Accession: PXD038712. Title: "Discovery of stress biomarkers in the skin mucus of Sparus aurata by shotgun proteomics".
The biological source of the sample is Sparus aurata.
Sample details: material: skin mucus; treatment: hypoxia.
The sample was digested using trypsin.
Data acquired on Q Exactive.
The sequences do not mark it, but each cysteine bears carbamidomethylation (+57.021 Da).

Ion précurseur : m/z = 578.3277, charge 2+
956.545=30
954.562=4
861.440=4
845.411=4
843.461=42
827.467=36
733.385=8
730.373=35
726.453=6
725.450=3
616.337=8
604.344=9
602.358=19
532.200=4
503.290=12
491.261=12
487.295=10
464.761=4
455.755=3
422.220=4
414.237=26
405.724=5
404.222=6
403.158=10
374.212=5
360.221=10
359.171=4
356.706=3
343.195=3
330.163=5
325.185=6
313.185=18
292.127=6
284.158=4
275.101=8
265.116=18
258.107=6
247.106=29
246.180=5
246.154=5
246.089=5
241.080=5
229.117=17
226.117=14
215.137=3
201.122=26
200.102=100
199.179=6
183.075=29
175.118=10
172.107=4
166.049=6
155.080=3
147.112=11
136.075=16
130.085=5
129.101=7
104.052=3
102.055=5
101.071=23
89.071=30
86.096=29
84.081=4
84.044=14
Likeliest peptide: AQIINELQAR (prob. 0.99)
Modified residues: none
Calculated mass: 1154.6408 Da
Precursor mass error: +0.1 ppm
Explained intensity: 45%
Bonds covered: 8 of 9
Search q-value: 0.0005
From protein: Signal transducer and activator of transcription (stat6, A0A671XTV0)
Protein's organism: Sparus aurata
Matched peaks:
175.118: y1
246.154: y2
374.212: y3
487.295: y4
616.337: y5
730.373: y6
843.461: y7
956.545: y8
200.102: b2
313.185: b3
183.075: b2-NH3
172.107: a2
84.044: immonium E-H2O
86.096: immonium L/I
101.071: immonium Q
102.055: immonium E
Probably co-isolated: EYQELMNVK/2 at m/z 577.28, with y1 147.112, y2 246.180, y3 360.221, y4 491.261, y5 604.344, y6 733.385, y7 861.440